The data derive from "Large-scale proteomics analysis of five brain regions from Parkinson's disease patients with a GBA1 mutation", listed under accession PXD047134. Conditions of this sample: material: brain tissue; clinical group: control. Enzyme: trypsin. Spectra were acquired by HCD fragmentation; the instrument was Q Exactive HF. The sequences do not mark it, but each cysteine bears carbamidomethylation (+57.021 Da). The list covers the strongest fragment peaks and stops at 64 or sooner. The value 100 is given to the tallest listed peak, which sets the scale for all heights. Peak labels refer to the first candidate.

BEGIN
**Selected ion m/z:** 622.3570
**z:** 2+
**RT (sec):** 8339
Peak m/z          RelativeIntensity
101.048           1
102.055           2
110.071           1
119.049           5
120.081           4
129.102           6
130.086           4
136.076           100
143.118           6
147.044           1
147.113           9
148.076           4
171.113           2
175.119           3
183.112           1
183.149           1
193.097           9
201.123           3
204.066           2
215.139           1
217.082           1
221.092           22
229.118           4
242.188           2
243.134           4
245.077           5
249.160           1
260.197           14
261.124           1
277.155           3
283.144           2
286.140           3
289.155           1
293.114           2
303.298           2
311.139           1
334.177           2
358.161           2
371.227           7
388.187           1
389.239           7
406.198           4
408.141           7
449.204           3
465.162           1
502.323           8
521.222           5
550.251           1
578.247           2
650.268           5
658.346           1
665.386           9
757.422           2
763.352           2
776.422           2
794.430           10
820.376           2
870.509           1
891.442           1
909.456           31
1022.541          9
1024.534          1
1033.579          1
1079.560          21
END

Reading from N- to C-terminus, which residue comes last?
Arginine (R).

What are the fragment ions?
  102.055 Imm-E
  136.076 Imm-Y
  175.119 y1
  183.149 a2
  658.346 y6
  757.422 y7
  870.509 y8
  1033.579 y9

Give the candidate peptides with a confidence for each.
#1 LPYLVELSPGR - 0.99
Apparently also in the isolation window: YGIDEYLELK [z=2] - y1 147.113, b2 221.092, y2 260.197, b3 334.177, y3 389.239, b4 449.204, y4 502.323, b5 578.247, y5 665.386, y6 794.430, y7 909.456, y8 1022.541, y9 1079.560